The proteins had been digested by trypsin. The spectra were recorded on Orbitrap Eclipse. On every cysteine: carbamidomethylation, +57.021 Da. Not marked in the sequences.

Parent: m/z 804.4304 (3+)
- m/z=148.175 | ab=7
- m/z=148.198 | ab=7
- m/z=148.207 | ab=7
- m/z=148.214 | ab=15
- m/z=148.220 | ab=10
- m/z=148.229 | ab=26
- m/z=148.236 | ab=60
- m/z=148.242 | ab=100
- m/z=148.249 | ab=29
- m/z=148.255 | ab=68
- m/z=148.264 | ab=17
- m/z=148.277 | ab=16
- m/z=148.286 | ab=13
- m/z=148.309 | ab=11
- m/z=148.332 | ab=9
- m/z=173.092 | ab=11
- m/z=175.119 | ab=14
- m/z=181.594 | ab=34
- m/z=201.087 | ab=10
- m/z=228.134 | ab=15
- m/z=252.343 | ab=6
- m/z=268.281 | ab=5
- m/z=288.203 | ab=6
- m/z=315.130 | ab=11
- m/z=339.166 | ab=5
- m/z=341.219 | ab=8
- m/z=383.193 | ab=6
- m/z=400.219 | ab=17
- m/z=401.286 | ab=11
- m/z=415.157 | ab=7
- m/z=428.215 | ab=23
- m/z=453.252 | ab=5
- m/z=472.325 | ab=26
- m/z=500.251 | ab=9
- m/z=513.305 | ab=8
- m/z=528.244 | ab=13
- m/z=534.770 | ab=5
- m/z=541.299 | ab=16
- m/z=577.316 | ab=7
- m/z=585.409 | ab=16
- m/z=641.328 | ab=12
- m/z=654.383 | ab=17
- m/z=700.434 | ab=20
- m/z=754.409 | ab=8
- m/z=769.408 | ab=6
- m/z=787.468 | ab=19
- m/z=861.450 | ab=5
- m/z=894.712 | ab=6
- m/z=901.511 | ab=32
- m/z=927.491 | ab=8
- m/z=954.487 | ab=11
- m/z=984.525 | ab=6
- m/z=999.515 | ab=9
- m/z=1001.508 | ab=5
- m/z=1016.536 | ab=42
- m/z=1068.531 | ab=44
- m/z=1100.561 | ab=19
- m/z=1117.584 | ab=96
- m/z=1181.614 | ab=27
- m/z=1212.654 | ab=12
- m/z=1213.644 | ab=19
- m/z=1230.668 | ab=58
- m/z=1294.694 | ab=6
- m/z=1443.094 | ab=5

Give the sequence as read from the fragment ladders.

The precursor sits at m/z 804.4304 with charge 3+, so the neutral mass is 2410.269 Da.

From the C-terminus, the y series, with water plus one proton (19.018) as its origin:
y1 175.119: +156.101 = R
y2 288.203: +113.084 = L/I
y3 401.286: +113.083 = L/I
y4 472.325: +71.039 = A
y5 585.409: +113.084 = L/I
y6 700.434: +115.025 = D
y7 787.468: +87.034 = S
y8 901.511: +114.043 = N
y9 1016.536: +115.025 = D
y10 1117.584: +101.048 = T
y11 1230.668: +113.084 = L/I
From the last y ion to the intact peptide (MH+): 1180.61 = a gap (residues unknown)

The b series goes from the N-terminus, and its starting value is a proton (1.007):
b2 201.087: +200.080 = possibly A + E
b? 315.130: +114.043 = a mass that would fit N, or G + G
b? 428.215: +113.085 = L/I
b? 541.299: +113.084 = L/I
b? 654.383: +113.084 = L/I
b? 769.408: +115.025 = D
b? 954.487: +185.079 = possibly A + N, or G + Q
b? 1068.531: +114.044 = N
b? 1181.614: +113.083 = L/I
b? 1294.694: +113.080 = L/I

So far the sequence reads (200.080 Da)(114.043 Da)LLLD(185.079 Da)NLLTDNSDLALLR, with masses in place of the unread parts. Leu and Ile weigh the same, so both are written L.

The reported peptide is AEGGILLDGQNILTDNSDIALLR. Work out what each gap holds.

The gap of 200.080 is AE, calculated 200.080.
The gap of 114.043 is GG, calculated 114.043.
The gap of 185.079 is GQ, calculated 185.080.
Calculated mass 2410.270 Da; observed 2410.269 Da.

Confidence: 0.99
Interpreted peaks:
- 173.092: a2
- 175.119: y1
- 201.087: b2
- 228.134: internal-NI
- 288.203: y2
- 315.130: b4
- 341.219: internal-NIL
- 400.219: a5
- 401.286: y3
- 415.157: internal-DGQN
- 428.215: b5
- 472.325: y4
- 513.305: a6
- 541.299: b6
- 585.409: y5
- 654.383: b7
- 700.434: y6
- 769.408: b8
- 787.468: y7
- 901.511: y8
- 927.491: y17-NH3++
- 954.487: b10
- 999.515: y9-NH3
- 1016.536: y9
- 1068.531: b11
- 1100.561: y10-NH3
- 1117.584: y10
- 1181.614: b12
- 1212.654: y11-H2O
- 1213.644: y11-NH3
- 1230.668: y11
- 1294.694: b13